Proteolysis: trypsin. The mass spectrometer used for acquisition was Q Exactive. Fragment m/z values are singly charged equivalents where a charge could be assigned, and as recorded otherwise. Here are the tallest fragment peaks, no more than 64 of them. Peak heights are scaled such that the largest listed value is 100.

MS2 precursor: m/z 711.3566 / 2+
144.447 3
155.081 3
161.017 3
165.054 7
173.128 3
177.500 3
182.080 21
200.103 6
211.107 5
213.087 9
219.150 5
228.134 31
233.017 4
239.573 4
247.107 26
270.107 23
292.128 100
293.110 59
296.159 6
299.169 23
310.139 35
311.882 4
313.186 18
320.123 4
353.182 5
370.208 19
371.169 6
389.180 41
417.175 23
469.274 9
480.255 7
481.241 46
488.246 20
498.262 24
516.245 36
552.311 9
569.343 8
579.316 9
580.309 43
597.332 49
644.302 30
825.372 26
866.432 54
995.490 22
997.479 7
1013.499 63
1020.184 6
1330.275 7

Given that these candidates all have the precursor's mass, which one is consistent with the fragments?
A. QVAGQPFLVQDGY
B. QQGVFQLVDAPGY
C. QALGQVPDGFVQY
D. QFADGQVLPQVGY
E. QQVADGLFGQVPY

C, namely QALGQVPDGFVQY.

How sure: very strong, 99%
Assignments: 292.128 -> y2-H2O | 1013.499 -> b10 | 293.110 -> y2-NH3 | 866.432 -> b9 | 597.332 -> b6 | 481.241 -> b5-NH3 | 580.309 -> b6-NH3 | 516.245 -> int(PDGFV) | 310.139 -> y2 | 228.134 -> int(QV) | 644.302 -> int(PDGFVQ) | 825.372 -> y7 | 498.262 -> b5 | 270.107 -> int(PDG) | 417.175 -> int(PDGF) | 299.169 -> int(LGQ) | 995.490 -> b10-H2O | 182.080 -> y1 | 370.208 -> b4 | 313.186 -> b3 | 579.316 -> b6-H2O | 213.087 -> int(PD) | 480.255 -> b5-H2O | 200.103 -> b2 | 296.159 -> b3-NH3 | 353.182 -> b4-NH3 | 320.123 -> int(DGF)